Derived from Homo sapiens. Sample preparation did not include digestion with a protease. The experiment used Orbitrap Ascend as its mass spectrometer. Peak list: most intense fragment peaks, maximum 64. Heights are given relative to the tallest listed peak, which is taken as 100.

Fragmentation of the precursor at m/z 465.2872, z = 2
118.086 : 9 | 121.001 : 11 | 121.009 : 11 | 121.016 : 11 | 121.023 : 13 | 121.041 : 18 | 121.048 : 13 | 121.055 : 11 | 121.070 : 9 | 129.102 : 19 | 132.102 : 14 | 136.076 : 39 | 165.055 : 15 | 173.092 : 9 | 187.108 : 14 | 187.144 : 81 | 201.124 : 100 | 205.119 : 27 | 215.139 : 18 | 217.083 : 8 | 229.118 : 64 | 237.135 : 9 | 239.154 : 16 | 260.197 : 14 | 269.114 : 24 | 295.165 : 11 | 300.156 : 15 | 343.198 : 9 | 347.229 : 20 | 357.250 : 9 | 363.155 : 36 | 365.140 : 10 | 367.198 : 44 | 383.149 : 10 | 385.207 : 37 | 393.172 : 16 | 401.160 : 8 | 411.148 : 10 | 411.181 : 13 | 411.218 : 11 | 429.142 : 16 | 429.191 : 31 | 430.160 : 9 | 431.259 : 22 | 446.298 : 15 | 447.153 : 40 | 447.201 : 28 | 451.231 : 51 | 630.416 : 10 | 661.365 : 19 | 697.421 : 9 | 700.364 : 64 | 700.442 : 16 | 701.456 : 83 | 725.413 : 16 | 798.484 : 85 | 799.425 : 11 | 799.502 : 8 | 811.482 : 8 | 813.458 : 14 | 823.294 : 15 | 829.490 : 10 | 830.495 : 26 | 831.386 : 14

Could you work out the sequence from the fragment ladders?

The precursor ion (m/z 465.2872, charge 2+) has a neutral mass of 928.560 Da.

y ladder from the C-terminus, baseline water + proton = 19.018:
y1 132.102: +113.084 = L/I
y2 260.197: +128.095 = K
y3 347.229: +87.032 = S
y4 446.298: +99.069 = V
y6 630.416: +184.118 = a gap, perhaps A + L/I
y7 701.456: +71.040 = A
y8 830.495: +129.039 = E
From the last y ion to the whole peptide (MH+): 99.07 = V

b series, read from the N-terminus, starting from a proton (1.007):
b2 229.118: +228.111 = a gap, perhaps D + L/I, or E + V, or M + P
b3 300.156: +71.038 = A

That gives VEA(184.118 Da)VSKL; these steps do not settle the rest. Any L could be I.

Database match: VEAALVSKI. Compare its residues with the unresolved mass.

AL weighs 184.121, for the gap of 184.118.
The whole peptide comes to 928.559 Da, against 928.560 measured.

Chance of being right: 99%
Ions assigned: 132.102 y1, 201.124 a2, 215.139 y4-NH3^2+, 229.118 b2, 260.197 y2, 300.156 b3, 347.229 y3, 385.207 int. EAAL, 446.298 y4, 630.416 y6, 701.456 y7, 830.495 y8